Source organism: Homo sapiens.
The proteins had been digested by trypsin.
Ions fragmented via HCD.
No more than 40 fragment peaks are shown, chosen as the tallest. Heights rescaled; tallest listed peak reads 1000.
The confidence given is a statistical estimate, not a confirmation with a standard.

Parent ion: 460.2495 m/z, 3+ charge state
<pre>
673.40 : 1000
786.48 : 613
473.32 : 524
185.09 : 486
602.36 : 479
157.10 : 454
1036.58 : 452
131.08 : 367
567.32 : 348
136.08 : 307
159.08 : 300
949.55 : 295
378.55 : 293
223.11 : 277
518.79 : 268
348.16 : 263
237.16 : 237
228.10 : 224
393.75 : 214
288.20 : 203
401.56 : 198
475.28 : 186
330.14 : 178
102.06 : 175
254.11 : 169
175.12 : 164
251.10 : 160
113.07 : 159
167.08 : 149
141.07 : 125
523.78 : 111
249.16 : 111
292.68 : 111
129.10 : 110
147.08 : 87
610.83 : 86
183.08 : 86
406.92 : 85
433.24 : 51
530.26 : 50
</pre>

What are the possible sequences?
* ASSPSYLAEGKIR, probability 99%

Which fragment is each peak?
175.12: y1+
288.20: y2+
473.32: y4+
237.16: y4++
602.36: y5+
673.40: y6+
786.48: y7+
393.75: y7++
949.55: y8+
475.28: y8++
1036.58: y9+
518.79: y9++
567.32: y10++
378.55: y10+++
610.83: y11++
159.08: b2+
292.68: y5-H2O++
141.07: b2-H2O+
228.10: b3-H2O+
131.08: a2+
157.10: SP-CO internal
167.08: SP-H2O internal
185.09: SP internal
223.11: SY-CO internal
251.10: SY internal
330.14: PSY-H2O internal
348.16: PSY internal
102.06: imm(E)
136.08: imm(Y)